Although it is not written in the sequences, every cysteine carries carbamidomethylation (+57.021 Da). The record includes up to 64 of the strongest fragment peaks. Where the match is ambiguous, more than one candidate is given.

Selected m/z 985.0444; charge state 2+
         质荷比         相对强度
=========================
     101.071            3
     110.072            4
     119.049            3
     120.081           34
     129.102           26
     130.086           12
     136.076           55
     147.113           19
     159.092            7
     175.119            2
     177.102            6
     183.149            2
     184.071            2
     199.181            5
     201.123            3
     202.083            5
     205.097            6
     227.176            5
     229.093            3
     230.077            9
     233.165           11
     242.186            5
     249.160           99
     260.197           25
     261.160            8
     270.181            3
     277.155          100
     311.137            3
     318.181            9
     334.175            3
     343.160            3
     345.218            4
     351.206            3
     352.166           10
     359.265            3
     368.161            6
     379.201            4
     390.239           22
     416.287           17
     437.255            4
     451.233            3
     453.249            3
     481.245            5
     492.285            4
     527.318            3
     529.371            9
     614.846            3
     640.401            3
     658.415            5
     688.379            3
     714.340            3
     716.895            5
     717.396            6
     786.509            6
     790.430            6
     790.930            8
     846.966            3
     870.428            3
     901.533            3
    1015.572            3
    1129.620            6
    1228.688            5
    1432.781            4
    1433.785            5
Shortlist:
#1 YLLFGFVNNDKEIGVLK - firm, 99%
Formula: C94H145N21O25 | Calculated mass: 1968.0720 Da | Mass error: +1.1 ppm | Matched intensity: 88% | Bond coverage: 15 of 16 | Neutral mass: 1968.074 Da
Peaks accounted for: F immonium = 120.08, y1-H2O = 129.10, y1-NH3 = 130.09, Y immonium = 136.08, y1 = 147.11, int. FG-CO = 177.10, int. LL-CO = 199.18, int. ND-CO = 202.08, int. FG = 205.10, int. LL = 227.18, int. NN = 229.09, int. ND = 230.08, int. LF-CO = 233.17, y2-H2O = 242.19, a2 = 249.16, y2 = 260.20, int. LF = 261.16, int. IGV = 270.18, b2 = 277.16, int. LFG = 318.18, int. FGF = 352.17, y3 = 359.27, b3 = 390.24, y4 = 416.29, int. FGFV = 451.23, y5 = 529.37, y11²⁺ = 614.85, y6-H2O = 640.40, y6 = 658.42, y12²⁺ = 688.38, y13²⁺ = 716.90, y13²⁺ iso1 = 717.40, y7 = 786.51, y14²⁺ = 790.43, y14²⁺ iso1 = 790.93, y15²⁺ = 846.97, y8 = 901.53, y9 = 1015.57, y10 = 1129.62, y11 = 1228.69, y13 = 1432.78, y13 iso1 = 1433.79

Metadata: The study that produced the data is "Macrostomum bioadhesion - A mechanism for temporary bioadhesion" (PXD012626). The analysed material came from Macrostomum lignano. Conditions of this sample: strain: DV1. Digestion: trypsin. These are HCD spectra acquired on Q Exactive.